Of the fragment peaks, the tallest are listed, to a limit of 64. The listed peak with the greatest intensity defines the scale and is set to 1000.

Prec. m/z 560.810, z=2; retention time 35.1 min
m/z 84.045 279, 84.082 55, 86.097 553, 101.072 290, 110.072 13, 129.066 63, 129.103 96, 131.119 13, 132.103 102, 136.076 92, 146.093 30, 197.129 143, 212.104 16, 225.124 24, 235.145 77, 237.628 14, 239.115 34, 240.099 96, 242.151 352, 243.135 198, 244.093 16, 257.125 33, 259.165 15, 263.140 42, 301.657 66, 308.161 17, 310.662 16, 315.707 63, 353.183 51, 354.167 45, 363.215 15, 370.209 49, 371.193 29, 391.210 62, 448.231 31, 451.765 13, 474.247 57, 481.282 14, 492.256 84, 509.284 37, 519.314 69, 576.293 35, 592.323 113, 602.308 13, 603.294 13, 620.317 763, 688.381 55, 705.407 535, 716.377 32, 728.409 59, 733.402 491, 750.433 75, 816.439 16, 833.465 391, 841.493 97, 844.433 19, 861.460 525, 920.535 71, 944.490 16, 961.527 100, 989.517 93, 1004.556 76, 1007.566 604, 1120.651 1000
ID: RYATQLQQI 99%
Modified residues: none; Calculated monoisotopic mass: 1119.6037 Da; Matched intensity: 62%; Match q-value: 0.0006; Source protein: Keratin, type I cytoskeletal 15 (KRT15, P19012); Neutral mass: 1119.605 Da; Residues whose order the peaks leave open: R1-A3
Labelled peaks:
* 84.045 = Q-NH3 immonium
* 86.097 = L/I immonium
* 101.072 = Q immonium
* 132.103 = y1
* 136.076 = Y immonium
* 237.628 = b4-H2O²⁺
* 242.151 = y2-H2O
* 243.135 = y2-NH3
* 301.657 = b5-H2O²⁺
* 310.662 = b5²⁺
* 363.215 = a3
* 370.209 = y3-H2O
* 371.193 = y3-NH3
* 391.210 = b3
* 474.247 = b4-H2O
* 492.256 = b4
* 592.323 = a5
* 602.308 = b5-H2O
* 603.294 = b5-NH3
* 620.317 = b5
* 705.407 = a6
* 716.377 = b6-NH3
* 733.402 = b6
* 833.465 = a7
* 844.433 = b7-NH3
* 861.460 = b7
* 961.527 = a8
* 989.517 = b8

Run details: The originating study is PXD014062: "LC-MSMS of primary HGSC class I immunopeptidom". In terms of species, the sample is from Homo sapiens. Experimental condition: material: ovarian tumor tissue; clinical group: high-grade serous ovarian carcinoma; extract: MHC class I immunoprecipitated peptides (W6/32). Data were acquired on peptides that had not been treated with a protease. Tandem mass spectra were obtained on Q Exactive HF.